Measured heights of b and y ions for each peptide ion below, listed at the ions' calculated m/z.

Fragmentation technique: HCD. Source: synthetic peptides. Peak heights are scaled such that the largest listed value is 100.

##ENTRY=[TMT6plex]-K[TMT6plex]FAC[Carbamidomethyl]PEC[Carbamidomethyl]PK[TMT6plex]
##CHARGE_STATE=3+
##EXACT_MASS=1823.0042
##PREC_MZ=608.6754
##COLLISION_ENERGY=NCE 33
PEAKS
237.168[7] "y2++"
294.218[9] "b1++"
317.183[7] "y3++"
367.752[15] "b2++"
376.276[17] "y1"
403.270[40] "b3++"
430.231[18] "y5++"
473.328[87] "y2"
483.286[100] "b4++"
510.246[6] "y6++"
531.812[4] "b5++"
587.428[8] "b1"
596.333[68] "b6++"
633.359[36] "y3"
676.349[46] "b7++"
734.497[4] "b2"
762.402[11] "y4"
805.534[14] "b3"
859.455[63] "y5"
965.564[17] "b4"
1019.485[12] "y6"
1090.522[4] "y7"
1191.660[8] "b6"
1237.591[5] "y8"
1351.690[6] "b7"

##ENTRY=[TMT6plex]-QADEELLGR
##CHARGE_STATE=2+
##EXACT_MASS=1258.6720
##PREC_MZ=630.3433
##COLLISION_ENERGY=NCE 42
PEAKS
175.119[100] "y1"
232.140[29] "y2"
345.224[20] "y3"
358.229[62] "b1"
429.266[21] "b2"
458.309[48] "y4"
544.293[72] "b3"
587.351[27] "y5"
673.335[45] "b4"
716.394[64] "y6"
802.378[91] "b5"
831.421[9] "y7"
902.458[19] "y8"
915.462[26] "b6"
1028.546[3] "b7"

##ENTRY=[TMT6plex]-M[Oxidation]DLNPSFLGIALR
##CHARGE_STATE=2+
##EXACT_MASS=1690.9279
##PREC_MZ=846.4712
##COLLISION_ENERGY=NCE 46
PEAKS
175.119[100] "y1"
288.203[11] "y2"
359.240[15] "y3"
377.206[3] "b1"
472.324[5] "y4"
492.233[13] "b2"
529.346[16] "y5"
605.317[5] "b3"
642.430[10] "y6"
719.360[16] "b4"
789.498[11] "y7"
876.530[5] "y8"
903.444[2] "b6"
973.583[27] "y9"
1050.513[1] "b7"
1087.626[8] "y10"
1200.710[21] "y11"
1315.737[7] "y12"

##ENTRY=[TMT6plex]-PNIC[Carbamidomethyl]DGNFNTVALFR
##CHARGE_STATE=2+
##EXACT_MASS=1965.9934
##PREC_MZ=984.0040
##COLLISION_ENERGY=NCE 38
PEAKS
175.119[73] "y1"
322.187[14] "y2"
327.223[4] "b1"
435.271[10] "y3"
441.266[82] "b2"
506.309[23] "y4"
554.350[45] "b3"
605.377[12] "y5"
706.425[11] "y6"
714.381[22] "b4"
820.468[8] "y7"
829.408[68] "b5"
886.429[8] "b6"
967.536[8] "y8"
1000.472[36] "b7"
1081.579[6] "y9"
1138.600[100] "y10"
1147.540[14] "b8"
1253.627[12] "y11"
1261.583[8] "b9"
1362.631[7] "b10"
1413.658[20] "y12"
1461.699[3] "b11"
1526.742[6] "y13"
1532.736[4] "b12"
1640.785[5] "y14"
1792.889[6] "b14"

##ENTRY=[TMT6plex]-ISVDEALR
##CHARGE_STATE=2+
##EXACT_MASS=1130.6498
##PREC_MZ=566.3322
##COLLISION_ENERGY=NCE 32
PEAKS
175.119[71] "y1"
288.203[3] "y2"
343.254[28] "b1"
359.240[38] "y3"
430.286[12] "b2"
488.283[100] "y4"
529.355[11] "b3"
603.310[6] "y5"
644.382[99] "b4"
702.378[5] "y6"
773.424[58] "b5"
789.410[51] "y7"
844.461[71] "b6"
957.545[27] "b7"

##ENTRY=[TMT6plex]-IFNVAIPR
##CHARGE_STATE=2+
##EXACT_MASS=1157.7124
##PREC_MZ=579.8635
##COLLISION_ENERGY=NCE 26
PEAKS
175.119[20] "y1"
272.172[42] "y2"
343.254[66] "b1"
385.256[5] "y3"
456.293[13] "y4"
490.323[16] "b2"
555.361[12] "y5"
604.366[12] "b3"
669.404[19] "y6"
703.434[18] "b4"
774.471[44] "b5"
816.473[77] "y7"
887.555[100] "b6"
984.608[6] "b7"

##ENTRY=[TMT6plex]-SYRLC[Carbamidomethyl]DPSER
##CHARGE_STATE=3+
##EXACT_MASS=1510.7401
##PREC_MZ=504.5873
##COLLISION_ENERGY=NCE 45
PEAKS
175.119[66] "y1"
244.627[2] "y4++"
304.162[6] "y2"
317.202[19] "b1"
318.687[10] "b3++"
375.229[2] "b4++"
391.194[8] "y3"
455.244[5] "b5++"
480.266[17] "b2"
488.246[100] "y4"
512.758[31] "b6++"
561.284[2] "b7++"
603.273[2] "y5"
749.451[1] "b4"
763.304[4] "y6"
876.388[3] "y7"
1024.508[1] "b6"